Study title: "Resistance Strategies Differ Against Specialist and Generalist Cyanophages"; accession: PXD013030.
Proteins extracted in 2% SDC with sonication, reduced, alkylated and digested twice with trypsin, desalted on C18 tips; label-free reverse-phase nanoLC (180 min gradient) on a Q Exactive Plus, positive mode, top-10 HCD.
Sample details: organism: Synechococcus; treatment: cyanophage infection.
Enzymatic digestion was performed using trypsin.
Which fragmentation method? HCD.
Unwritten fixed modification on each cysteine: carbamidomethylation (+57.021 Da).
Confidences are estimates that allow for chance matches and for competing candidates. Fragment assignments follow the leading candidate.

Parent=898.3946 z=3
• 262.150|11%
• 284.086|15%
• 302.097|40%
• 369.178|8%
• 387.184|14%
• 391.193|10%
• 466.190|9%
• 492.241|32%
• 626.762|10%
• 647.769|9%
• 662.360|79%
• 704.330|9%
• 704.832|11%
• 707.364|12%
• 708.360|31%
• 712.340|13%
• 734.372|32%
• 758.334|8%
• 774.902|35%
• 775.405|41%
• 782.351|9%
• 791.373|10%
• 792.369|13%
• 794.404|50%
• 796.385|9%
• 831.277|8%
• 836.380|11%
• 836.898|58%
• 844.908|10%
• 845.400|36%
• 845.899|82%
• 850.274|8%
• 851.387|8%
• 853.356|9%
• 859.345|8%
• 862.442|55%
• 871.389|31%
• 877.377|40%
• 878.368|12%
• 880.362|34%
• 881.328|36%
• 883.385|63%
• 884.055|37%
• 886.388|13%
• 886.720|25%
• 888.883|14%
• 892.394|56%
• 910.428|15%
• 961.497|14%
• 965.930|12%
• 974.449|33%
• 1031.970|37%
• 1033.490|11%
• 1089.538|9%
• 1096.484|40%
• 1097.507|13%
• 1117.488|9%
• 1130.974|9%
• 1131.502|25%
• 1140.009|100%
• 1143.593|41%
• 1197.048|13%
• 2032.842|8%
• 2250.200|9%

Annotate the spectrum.
y3 = 391.193, y4 = 492.241, y5 = 734.372, y6 = 862.442, y7 = 961.497, y8 = 1089.538, y14^2 = 910.428, y15^2 = 974.449, y16^2 = 1031.970, y17^2 = 1096.484, y18^2 = 1140.009, y20^3 = 836.380, b3 = 302.097, b10 = 1117.488, y6-NH3 = 845.400, y15-NH3^2 = 965.930, y18-NH3^2 = 1131.502, b3-H2O = 284.086, p-H2O^3 = 892.394

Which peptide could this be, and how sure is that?
EGDLSEDQSRDEQDQVQK[Glutaryl]TTDR
P(correct): 0.90